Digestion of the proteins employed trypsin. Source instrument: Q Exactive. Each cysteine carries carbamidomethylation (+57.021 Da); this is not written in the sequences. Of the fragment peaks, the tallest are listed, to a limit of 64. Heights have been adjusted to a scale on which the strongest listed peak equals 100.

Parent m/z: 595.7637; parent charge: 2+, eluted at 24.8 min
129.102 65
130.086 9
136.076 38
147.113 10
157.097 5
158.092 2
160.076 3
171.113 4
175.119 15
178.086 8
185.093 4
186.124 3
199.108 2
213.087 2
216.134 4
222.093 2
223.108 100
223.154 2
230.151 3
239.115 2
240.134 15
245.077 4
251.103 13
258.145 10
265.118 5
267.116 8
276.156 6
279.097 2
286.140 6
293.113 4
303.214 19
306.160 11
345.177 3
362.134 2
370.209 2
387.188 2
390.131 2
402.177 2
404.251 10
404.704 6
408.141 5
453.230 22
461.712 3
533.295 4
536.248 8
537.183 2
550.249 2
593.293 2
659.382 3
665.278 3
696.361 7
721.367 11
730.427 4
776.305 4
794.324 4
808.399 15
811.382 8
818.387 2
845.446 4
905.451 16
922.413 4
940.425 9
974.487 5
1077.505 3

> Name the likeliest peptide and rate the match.
SYEDYEKEK
P(correct): 99%
Other possibilities: n/a

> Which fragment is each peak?
y(1)-H2O 129.102
y(1)-NH3 130.086
Y immonium 136.076
y(1) 147.113
a(2) 223.108
ED internal 245.077
b(2) 251.103
y(2)-H2O 258.145
YE-CO internal 265.118
y(2) 276.156
DY internal 279.097
YE internal 293.113
b(3)-H2O 362.134
EKE internal 387.188
YED-H2O internal 390.131
y(3) 404.251
YED internal 408.141
y(7)-H2O^2+ 461.712
y(4) 533.295
EDYE internal 537.183
YEKE internal 550.249
y(5) 696.361
y(6) 811.382
y(7)-H2O 922.413
y(7) 940.425

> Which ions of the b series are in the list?
b2.

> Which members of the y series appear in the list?
y1, y2, y3, y4, y5, y6 and y7.

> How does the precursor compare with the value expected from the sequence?
By calculation the m/z is 595.7642, which means an error of -0.9 ppm.